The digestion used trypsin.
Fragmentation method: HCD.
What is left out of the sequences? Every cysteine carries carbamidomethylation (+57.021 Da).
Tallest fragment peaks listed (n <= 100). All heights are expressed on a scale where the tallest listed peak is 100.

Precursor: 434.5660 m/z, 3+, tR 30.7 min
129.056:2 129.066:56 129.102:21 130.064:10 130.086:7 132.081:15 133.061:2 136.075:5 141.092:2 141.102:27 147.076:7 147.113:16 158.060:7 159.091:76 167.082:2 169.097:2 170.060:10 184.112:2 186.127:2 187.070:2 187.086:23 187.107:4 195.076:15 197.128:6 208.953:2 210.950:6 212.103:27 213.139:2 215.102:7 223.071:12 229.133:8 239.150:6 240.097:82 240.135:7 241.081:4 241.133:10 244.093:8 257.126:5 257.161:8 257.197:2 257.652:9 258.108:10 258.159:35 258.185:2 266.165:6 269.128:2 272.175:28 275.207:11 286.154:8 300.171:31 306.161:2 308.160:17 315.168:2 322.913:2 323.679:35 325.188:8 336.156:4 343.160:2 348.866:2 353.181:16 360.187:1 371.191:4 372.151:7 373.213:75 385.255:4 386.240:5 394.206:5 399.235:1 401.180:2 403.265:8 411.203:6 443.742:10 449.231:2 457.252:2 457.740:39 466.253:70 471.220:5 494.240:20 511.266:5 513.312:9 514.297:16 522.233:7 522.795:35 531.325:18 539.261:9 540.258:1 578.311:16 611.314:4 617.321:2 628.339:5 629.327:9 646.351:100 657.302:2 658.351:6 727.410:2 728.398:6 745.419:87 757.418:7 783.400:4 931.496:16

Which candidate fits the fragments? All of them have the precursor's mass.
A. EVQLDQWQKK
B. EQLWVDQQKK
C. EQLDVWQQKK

Choice B (EQLWVDQQKK). Ion types: b and y; matched: 3 for A, 14 for B and 10 for C.

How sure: 0.99
Marked peaks: 129.102 y1-18, 130.086 y1-17, 147.113 y1, 159.091 immonium W, 187.107 internal VD-28, 215.102 internal VD, 240.097 b2-18, 241.081 b2-17, 244.093 internal DQ, 257.126 internal QQ, 257.161 internal QK, 257.197 y2-18, 257.652 y4-17^2, 258.108 b2, 258.159 internal WV-28, 266.165 y4^2, 272.175 internal LW-28, 275.207 y2, 286.154 internal WV, 300.171 internal LW, 315.168 y5-17^2, 323.679 y5^2, 343.160 internal VDQ, 348.866 y8^3, 353.181 b3-18, 371.191 b3, 372.151 internal DQQ, 373.213 y6^2, 385.255 y3-18, 386.240 y3-17, 399.235 internal LWV, 401.180 internal WVD, 403.265 y3, 457.252 y7-18^2, 457.740 y7-17^2, 466.253 y7^2, 471.220 internal VDQQ, 513.312 y4-18, 514.297 y4-17, 522.795 y8^2, 531.325 y4, 539.261 b4-18, 578.311 y9-17^2, 628.339 y5-18, 629.327 y5-17, 646.351 y5, 727.410 y6-18, 728.398 y6-17, 745.419 y6, 931.496 y7